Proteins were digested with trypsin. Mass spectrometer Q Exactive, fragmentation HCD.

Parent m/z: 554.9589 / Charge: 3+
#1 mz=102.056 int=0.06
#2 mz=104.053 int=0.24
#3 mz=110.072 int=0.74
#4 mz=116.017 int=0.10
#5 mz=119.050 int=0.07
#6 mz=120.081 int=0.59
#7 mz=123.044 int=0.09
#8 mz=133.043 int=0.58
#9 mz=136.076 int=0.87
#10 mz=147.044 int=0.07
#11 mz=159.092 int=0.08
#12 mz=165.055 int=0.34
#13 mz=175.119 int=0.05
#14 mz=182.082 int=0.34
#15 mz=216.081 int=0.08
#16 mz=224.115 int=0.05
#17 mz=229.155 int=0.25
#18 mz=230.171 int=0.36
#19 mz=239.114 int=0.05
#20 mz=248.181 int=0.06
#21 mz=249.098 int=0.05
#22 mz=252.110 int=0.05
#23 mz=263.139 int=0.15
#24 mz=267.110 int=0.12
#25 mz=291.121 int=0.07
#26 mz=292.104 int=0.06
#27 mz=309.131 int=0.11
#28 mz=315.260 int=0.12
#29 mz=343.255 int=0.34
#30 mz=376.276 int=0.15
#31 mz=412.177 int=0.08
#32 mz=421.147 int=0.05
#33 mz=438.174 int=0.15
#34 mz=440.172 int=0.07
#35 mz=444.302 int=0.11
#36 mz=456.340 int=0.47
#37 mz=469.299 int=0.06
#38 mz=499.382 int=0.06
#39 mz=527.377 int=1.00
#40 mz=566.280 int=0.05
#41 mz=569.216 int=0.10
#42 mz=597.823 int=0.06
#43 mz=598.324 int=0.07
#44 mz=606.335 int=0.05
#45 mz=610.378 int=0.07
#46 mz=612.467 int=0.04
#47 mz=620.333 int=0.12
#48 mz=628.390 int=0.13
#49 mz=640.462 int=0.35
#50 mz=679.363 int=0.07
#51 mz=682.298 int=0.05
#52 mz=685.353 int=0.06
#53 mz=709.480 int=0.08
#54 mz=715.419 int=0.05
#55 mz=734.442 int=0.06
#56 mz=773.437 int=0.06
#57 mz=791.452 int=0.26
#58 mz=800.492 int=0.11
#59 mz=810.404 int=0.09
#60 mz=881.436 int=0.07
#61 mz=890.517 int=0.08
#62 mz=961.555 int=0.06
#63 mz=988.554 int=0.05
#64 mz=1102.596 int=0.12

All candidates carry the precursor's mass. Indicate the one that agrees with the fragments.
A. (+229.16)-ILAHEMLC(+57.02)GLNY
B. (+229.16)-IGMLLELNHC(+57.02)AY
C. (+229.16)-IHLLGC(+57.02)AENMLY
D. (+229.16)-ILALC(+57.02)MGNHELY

Pick D, (+229.16)-ILALC(+57.02)MGNHELY. The b and y ion matches total 4 for A, 2 for B, 2 for C and 9 for D.

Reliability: near certain
Interpreted peaks:
* 102.056 = imm(E)
* 104.053 = imm(M)
* 110.072 = imm(H)
* 133.043 = imm(C(cam))
* 136.076 = imm(Y)
* 182.082 = y1
* 224.115 = NH-28 internal
* 230.171 = cleaved tag
* 239.114 = HE-28 internal
* 249.098 = HE-18 internal
* 252.110 = NH internal
* 267.110 = HE internal
* 309.131 = GNH internal
* 315.260 = a1
* 343.255 = b1
* 438.174 = GNHE internal
* 440.172 = MGNH internal
* 456.340 = b2
* 499.382 = a3
* 527.377 = b3
* 612.467 = a4
* 620.333 = b9^2
* 640.462 = b4
* 800.492 = b5
* 988.554 = b7
* 1102.596 = b8